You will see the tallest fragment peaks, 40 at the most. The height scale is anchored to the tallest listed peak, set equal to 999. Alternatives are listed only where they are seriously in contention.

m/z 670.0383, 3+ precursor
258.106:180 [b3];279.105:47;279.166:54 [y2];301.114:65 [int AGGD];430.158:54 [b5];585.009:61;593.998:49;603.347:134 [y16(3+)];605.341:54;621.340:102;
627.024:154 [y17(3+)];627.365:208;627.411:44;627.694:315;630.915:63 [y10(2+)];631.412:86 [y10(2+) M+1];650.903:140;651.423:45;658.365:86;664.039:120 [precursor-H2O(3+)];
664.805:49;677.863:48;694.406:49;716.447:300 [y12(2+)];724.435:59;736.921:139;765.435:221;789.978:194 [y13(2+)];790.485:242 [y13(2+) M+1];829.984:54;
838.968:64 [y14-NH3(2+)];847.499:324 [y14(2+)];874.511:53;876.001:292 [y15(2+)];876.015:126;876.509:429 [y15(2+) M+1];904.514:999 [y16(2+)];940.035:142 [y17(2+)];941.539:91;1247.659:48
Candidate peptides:
* (+42.01)-SAGGDFGNPLRKFKLVFL (0.90)
Mods: acetylation on the N-terminus; Elemental formula: C95H146N24O24; Calculated monoisotopic mass: 2007.0942 Da; Mass error: -0.6 ppm; Matched intensity: 65%; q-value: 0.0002; Precursor neutral mass: 2007.093 Da

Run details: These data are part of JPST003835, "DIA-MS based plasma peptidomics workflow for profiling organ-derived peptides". Derived from Mus musculus. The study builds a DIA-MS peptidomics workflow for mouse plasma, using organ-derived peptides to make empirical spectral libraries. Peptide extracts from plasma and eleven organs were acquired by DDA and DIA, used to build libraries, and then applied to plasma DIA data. Conditions of this sample: material: cerebellum; extract: endogenous peptide extract. The peptides under study were measured in the absence of a protease digestion step. Measured on timsTOF HT.